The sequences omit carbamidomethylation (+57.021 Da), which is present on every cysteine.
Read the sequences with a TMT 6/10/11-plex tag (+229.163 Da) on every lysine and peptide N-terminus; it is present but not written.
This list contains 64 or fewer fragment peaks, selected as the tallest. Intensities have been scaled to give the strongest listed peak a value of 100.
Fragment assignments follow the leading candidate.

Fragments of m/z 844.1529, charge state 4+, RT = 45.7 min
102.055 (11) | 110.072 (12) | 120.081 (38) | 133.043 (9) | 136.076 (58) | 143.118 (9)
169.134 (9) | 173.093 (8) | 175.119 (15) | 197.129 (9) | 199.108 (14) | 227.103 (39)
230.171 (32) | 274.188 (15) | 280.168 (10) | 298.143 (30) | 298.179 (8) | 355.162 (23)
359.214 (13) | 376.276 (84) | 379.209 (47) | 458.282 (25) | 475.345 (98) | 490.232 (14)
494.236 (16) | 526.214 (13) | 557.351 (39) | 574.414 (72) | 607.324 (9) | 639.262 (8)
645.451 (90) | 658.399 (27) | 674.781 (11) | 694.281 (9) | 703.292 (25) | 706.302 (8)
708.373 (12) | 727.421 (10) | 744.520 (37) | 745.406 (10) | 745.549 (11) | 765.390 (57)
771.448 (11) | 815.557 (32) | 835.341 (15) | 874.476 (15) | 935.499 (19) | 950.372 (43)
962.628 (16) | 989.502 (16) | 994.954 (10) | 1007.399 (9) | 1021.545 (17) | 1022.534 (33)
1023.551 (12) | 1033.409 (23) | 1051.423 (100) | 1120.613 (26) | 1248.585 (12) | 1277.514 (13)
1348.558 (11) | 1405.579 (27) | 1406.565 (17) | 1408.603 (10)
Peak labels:
- 175.119: y1
- 379.209: y3
- 494.236: y4
- 607.324: y5
- 708.373: y6
- 765.390: y7
- 935.499: y9
- 1022.534: y10
- 359.214: b1
- 458.282: b2
- 557.351: b3
- 658.399: b4
- 874.476: b6
- 989.502: b7
- 1248.585: b10
- 1408.603: b11
- 727.421: b5-H2O
- 298.143: int PEA
- 102.055: Imm-E
- 120.081: Imm-F
- 133.043: Imm-C(cam)
- 230.171: whole tag
Top hit: EVVTSEDGSDCPEAM[Oxidation]DLGTLSGIGTLDGFR (0.90)
Modifications: oxidation on M15 | Chemical formula: C137[13C]4H226N35[15N]O55S2 | Mass error: +8.4 ppm | Source protein: Fibrinogen alpha chain (FGA, P02671) | Protein's organism: Homo sapiens

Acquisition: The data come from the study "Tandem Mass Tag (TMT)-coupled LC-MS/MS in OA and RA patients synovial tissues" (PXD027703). The specimen is from Homo sapiens. Sample details: run type: fraction series; material: synovial tissue; mixed groups: rheumatoid arthritis pools and osteoarthritis pools; extract: high pH reversed-phase peptide fraction. Digestion was done with trypsin. Setup: Q Exactive, HCD.